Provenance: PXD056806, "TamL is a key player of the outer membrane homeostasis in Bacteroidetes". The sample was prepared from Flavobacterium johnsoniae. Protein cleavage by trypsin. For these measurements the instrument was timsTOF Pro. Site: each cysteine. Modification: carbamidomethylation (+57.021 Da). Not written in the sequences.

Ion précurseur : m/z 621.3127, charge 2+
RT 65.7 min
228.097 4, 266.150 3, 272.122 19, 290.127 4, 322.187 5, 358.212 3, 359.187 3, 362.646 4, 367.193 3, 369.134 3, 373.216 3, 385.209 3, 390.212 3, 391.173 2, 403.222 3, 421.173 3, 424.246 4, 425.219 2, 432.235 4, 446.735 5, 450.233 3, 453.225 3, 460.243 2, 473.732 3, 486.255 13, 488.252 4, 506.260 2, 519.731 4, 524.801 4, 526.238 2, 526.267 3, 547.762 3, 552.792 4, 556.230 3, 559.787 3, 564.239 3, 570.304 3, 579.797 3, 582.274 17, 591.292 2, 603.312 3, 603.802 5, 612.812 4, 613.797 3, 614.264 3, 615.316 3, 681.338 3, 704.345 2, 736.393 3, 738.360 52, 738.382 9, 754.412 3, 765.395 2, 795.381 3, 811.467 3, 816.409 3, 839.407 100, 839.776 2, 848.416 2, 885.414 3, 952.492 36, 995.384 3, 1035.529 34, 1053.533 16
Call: TSTITGVEMFR (99%)
Formula: C53H88N14O18S | Calculated monoisotopic mass: 1240.6122 Da | Error: -1.1 ppm | Explained intensity: 65% | Bonds covered: 8 of 10 | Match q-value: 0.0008 | Organism: Flavobacterium johnsoniae | Specificity: one end was not made by the enzyme
Ions assigned:
  272.12 b(3)-H2O
  322.19 y(2)
  385.21 b(4)-H2O
  403.22 b(4)
  453.23 y(3)
  486.26 b(5)-H2O
  582.27 y(4)
  681.34 y(5)
  738.36 y(6)
  839.41 y(7)
  952.49 y(8)
  1035.53 y(9)-H2O
  1053.53 y(9)